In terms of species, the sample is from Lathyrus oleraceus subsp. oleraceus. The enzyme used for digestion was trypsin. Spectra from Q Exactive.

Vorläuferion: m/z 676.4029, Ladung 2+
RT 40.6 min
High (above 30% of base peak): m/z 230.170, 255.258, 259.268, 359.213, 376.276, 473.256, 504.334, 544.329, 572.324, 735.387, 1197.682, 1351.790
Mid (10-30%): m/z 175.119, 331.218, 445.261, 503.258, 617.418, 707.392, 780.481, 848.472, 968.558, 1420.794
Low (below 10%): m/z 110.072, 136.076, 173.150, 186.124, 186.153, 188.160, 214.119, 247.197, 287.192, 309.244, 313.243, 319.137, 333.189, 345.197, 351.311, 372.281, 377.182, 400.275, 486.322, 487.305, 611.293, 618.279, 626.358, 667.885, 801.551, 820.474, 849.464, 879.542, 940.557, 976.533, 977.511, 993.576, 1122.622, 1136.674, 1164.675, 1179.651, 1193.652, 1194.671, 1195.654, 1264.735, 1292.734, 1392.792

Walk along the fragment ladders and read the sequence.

The precursor, m/z 676.4029 with charge state 2+, has neutral mass 1350.791 Da.

Starting from water plus a proton (19.018), the y series reads from the C-terminus:
y1 376.276: +357.258 = K(+229.16)
y2 504.334: +128.058 = Q
y3 617.418: +113.084 = L/I
y4 780.481: +163.063 = Y
y5 879.542: +99.061 = V
From the last y ion to the whole peptide (MH+): 472.26 = a gap that could be D + Q, or E + N, or G + W, after taking off the terminal +229.16

b series | from N-terminus | start H+ (1.007):
b1 359.213: +358.206 = E with the terminal +229.16
b2 473.256: +114.043 = N
b3 572.324: +99.068 = V
b4 735.387: +163.063 = Y
b5 848.472: +113.085 = L/I
b6 976.533: +128.061 = Q
From the end of the b ladder to the whole peptide (MH+, less water): 357.25 = K(+229.16)

The peptide assignment is [TMT6plex]-ENVYIQK[TMT6plex], for which the calculated mass is 1350.791 Da. Caveat: nothing in these steps tells L from I.

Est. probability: 0.99
Fragment matches: 136.076: imm Y, 186.124: NV-CO internal, 214.119: NV internal, 230.170: cleaved tag, 331.218: a1, 359.213: b1, 376.276: y1, 377.182: NVY internal, 445.261: a2, 473.256: b2, 486.322: y2-H2O, 487.305: y2-NH3, 504.334: y2, 544.329: a3, 572.324: b3, 617.418: y3, 667.885: precursor-NH3++, 707.392: a4, 735.387: b4, 780.481: y4, 820.474: a5, 848.472: b5, 879.542: y5, 976.533: b6, 1351.790: precursor
Another precursor seems to contribute: [TMT6plex]-DHEK[TMT6plex]PVQQVIAEM[Oxidation]TNGGVDR [z=4] - 175.119: y1, 503.258: y5, 968.558: b4, 1164.675: b6, 1292.734: b7, 1420.794: b8